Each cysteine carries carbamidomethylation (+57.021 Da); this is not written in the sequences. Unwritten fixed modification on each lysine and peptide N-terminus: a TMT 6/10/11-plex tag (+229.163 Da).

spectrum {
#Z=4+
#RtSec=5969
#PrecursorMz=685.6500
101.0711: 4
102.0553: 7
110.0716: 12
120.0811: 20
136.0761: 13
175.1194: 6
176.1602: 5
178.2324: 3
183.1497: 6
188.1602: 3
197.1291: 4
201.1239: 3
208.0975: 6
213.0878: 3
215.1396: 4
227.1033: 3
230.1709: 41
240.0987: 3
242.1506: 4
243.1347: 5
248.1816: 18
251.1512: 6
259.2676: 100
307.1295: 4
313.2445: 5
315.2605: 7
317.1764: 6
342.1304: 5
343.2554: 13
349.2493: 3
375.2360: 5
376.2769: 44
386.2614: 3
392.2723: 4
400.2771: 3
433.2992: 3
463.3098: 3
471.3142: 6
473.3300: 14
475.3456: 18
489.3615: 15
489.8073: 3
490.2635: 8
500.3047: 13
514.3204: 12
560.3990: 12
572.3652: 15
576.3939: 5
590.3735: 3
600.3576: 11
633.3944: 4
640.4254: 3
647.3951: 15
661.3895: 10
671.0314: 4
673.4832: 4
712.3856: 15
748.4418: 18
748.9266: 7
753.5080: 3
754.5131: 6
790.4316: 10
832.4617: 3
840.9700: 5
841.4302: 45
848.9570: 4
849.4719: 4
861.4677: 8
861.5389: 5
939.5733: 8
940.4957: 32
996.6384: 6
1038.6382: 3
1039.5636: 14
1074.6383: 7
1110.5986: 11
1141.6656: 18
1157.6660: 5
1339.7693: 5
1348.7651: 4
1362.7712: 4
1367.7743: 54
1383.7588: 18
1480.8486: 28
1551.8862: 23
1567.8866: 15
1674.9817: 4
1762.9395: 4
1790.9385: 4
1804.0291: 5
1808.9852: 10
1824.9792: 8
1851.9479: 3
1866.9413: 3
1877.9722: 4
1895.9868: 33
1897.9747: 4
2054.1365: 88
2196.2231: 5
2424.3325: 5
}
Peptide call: YKEVYP(+15.99)ELAEQLELAIK
ID confidence: 35%
Alternatives: something else, 65%
Observed mass: 2738.571 Da
Assigned peaks:
mz,ion
101.0711,immonium Q
102.0553,immonium E
136.0761,immonium Y
230.1709,tag ion
376.2769,y1
489.3615,y2
489.8073,b4(2+)
560.3990,y3
673.4832,y4
748.9266,b8(2+)
1141.6656,b5
1383.7588,b7
1567.8866,b9
1824.9792,b11

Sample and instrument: Sample source (organism): Bacillus subtilis PY79. Conditions of this sample: strain: PY79; material: mature spores; extract: high pH reversed-phase peptide fraction; fraction: 5. The proteins were cleaved with trypsin. Analysis was carried out on Orbitrap Fusion.